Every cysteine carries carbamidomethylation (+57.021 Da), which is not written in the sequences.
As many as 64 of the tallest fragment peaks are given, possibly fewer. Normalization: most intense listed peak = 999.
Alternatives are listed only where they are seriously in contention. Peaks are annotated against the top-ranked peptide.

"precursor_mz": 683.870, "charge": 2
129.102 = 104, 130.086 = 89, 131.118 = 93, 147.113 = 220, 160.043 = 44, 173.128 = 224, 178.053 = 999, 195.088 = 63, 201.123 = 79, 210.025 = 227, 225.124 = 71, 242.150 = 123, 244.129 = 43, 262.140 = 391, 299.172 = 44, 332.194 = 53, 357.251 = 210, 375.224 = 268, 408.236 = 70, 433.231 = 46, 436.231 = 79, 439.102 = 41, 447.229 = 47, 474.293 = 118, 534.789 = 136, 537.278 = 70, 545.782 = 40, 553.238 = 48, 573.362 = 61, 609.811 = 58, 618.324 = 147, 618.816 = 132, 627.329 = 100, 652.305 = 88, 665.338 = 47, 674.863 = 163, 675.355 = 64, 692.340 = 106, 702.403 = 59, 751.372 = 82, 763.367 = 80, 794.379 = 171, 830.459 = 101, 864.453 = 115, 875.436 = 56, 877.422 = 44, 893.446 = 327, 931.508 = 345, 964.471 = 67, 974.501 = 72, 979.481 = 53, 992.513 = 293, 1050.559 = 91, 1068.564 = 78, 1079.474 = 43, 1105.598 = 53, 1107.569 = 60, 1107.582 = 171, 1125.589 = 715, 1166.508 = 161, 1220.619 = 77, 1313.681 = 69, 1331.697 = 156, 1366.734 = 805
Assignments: 147.113 (y_1 +K); 262.140 (y_2 +D); 375.224 (y_3 +L); 474.293 (y_4 +V); 573.362 (y_5 +V); 702.403 (y_6 +E); 830.459 (y_7 +Q); 931.508 (y_8 +T); 1068.564 (y_9 +H); 534.789 (y_9(2+)); 1125.589 (y_10 +G); 627.329 (y_11(2+) +Q); 242.150 (b_2 +LQ); 299.172 (b_3 +G); 436.231 (b_4 +H); 537.278 (b_5 +T); 665.338 (b_6 +Q); 794.379 (b_7 +E); 893.446 (b_8 +V); 447.229 (b_8(2+)); 992.513 (b_9 +V); 1105.598 (b_10 +L); 1220.619 (b_11 +D); 129.102 (y_1-H2O); 130.086 (y_1-NH3); 244.129 (y_2-H2O); 1050.559 (y_9-H2O); 1107.582 (y_10-H2O); 618.324 (y_11-H2O(2+)); 618.816 (y_11-NH3(2+)); 225.124 (b_2-NH3); 875.436 (b_8-H2O); 974.501 (b_9-H2O); 408.236 (a_4); 674.863 (parent-H2O(2+)); 675.355 (parent-NH3(2+)); 1366.734 (parent); 195.088 (GH internal)
Putative peptide: LQGHTQEVVLDK - 0.99
Modified residues: none; Formula: C59H99N17O20; Explained intensity: 65%; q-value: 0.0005; Protein match: Pumilio homolog 3 (Pum3, Q8BKS9); Precursor neutral mass: 1365.725 Da; Termini: one end was not made by the enzyme; Order not shown by the fragments: none

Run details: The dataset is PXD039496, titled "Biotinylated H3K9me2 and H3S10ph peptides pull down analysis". Biological source: Mus musculus. Sample details: strain: EGFP-SSC cell line; material: spermatogonial stem cell lysate; treatment: H3S10ph peptide bait; time: 48 h differentiation co-culture; extract: biotin-streptavidin peptide pull-down, on-bead digest. enzyme=trypsin. Note that the instrument was Orbitrap Fusion Lumos. Fragment m/z values are singly charged equivalents where a charge could be assigned, and as recorded otherwise.